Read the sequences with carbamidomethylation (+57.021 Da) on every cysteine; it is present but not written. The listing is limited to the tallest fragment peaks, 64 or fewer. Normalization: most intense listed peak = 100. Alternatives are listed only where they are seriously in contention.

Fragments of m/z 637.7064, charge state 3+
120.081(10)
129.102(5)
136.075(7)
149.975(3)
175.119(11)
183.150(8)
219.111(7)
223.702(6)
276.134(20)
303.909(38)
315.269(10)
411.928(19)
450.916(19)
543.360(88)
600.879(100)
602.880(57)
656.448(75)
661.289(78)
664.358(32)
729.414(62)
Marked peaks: 175.119 (y1), 543.360 (y5), 656.448 (y6), 276.134 (b2), 661.289 (b6), 120.081 (F immonium)
Best candidate: FQAGEQPLLASLLGVVLR - 90%
Monoisotopic mass: 1910.0989 Da; Matched intensity: 43%; Backbone bonds with an ion: 5 of 17; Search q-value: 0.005; Protein: Pentacotripeptide-repeat region of PRORP domain-containing protein (PPAR00522_LOCUS437, A0A7S0UNA9); Protein positions: 5-22

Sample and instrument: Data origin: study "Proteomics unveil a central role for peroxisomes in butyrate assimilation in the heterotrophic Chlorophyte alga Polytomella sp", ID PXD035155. The sample is from Polytomella sp. SAG 198.80. The study asks which metabolic pathways let the non-photosynthetic green alga Polytomella sp. assimilate butyrate, a volatile fatty acid found in dark fermentation effluents. Cells were grown on acetate or butyrate at 1 gC/L, sampled in exponential phase and compared by label-free quantitative proteomics, with three biological replicates per carbon source. Sample conditions: strain: SAG 198.80; material: cells; medium: HAP medium with acetate (1 gC/L); time: exponential growth phase. Enzyme: trypsin. Instrument | Q Exactive HF.